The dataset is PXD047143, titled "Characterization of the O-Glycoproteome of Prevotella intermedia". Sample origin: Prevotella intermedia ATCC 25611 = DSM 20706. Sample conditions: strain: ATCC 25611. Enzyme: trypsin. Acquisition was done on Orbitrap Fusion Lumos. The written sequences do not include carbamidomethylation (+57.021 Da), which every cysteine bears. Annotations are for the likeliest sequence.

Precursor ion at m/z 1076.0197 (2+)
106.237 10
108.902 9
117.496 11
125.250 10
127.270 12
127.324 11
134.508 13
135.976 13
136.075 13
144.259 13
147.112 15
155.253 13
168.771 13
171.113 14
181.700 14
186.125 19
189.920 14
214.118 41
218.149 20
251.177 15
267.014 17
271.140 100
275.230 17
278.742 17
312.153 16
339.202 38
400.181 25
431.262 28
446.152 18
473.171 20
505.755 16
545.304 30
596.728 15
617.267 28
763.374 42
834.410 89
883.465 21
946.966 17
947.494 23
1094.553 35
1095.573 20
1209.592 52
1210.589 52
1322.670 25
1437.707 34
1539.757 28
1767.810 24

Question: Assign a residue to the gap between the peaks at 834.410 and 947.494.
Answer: Spacing 113.084 -> leucine or isoleucine (L/I), residue mass 113.084.

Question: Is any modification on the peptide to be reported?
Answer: Yes, dioxidation on W14.

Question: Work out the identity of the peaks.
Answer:
mz,ion
147.112,y1
171.113,internal GL
186.125,a2
214.118,b2
218.149,y2
271.140,b3
400.181,internal GLND
431.262,y4
446.152,internal NDTD
545.304,y5
763.374,y6
834.410,y7
947.494,y8
1094.553,y9
1209.592,y10
1210.589,y10 isotope
1322.670,y11
1437.707,y12
1767.810,y15

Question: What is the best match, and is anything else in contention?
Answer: VNGLNDTDIDFIAW(+31.99)NNVAK
Posterior probability: 0.90

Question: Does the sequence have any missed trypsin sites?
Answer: No site was missed.

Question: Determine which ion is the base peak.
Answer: Ion: b3. m/z: 271.140. Corresponds to the first 3 residues (VNG), charge 1+.

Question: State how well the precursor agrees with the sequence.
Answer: Computed m/z 1076.0213, giving -1.5 ppm error.

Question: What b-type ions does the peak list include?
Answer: b2 and b3.